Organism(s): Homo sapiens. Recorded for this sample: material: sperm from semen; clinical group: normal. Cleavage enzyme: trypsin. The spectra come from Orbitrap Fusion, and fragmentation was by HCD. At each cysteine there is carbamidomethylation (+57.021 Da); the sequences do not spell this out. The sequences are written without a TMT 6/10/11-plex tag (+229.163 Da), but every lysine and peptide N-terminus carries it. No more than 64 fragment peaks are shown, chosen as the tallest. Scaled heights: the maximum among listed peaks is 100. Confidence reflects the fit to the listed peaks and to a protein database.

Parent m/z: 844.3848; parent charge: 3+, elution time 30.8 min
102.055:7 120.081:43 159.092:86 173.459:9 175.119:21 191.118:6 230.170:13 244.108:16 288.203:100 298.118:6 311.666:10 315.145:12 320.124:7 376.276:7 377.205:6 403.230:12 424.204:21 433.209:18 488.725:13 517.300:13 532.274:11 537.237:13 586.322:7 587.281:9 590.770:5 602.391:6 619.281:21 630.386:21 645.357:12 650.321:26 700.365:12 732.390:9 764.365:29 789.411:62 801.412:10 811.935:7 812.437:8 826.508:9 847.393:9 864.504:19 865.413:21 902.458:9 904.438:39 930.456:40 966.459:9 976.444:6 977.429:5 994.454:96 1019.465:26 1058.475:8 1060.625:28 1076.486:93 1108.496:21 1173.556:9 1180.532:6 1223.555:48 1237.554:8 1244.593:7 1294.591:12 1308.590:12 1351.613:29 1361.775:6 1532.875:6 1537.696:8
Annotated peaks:
- y1, 175.119
- y2, 288.203
- y3, 403.230
- y4, 532.274
- y5, 645.357
- y6, 732.390
- y7, 789.411
- y8, 904.438
- y9, 1019.465
- y10, 1076.486
- y11, 1223.555
- y12, 1294.591
- y13, 1351.613
- y14, 1537.696
- b1, 377.205
- b2, 537.237
- b3, 650.321
- b4, 764.365
- b5, 865.413
- b6, 994.454
- b7, 1180.532
- b8, 1237.554
- b9, 1308.590
- y10-H2O, 1058.475
- b3-CH4SO, 586.322
- b4-CH4SO, 700.365
- b5-CH4SO, 801.412
- b5-H2O, 847.393
- b6-CH4SO, 930.456
- b6-H2O, 976.444
- b6-NH3, 977.429
- b8-CH4SO, 1173.556
- b9-CH4SO, 1244.593
- a6, 966.459
- int. WG, 244.108
- int. WGA, 315.145
- int. FGD, 320.124
- immonium E, 102.055
- immonium F, 120.081
- immonium W, 159.092
- cleaved tag, 230.170
Candidate: M(ox)CINTEWGAFGDDGSLEDIR, 99%
Molecular formula: C104[13C]4H164N27[15N]O38S2 | Theoretical neutral mass: 2530.1307 Da | Cleavages seen: 19 of 19 | Source protein: Hexokinase-1 (HK1, P19367) | Residues: 255-274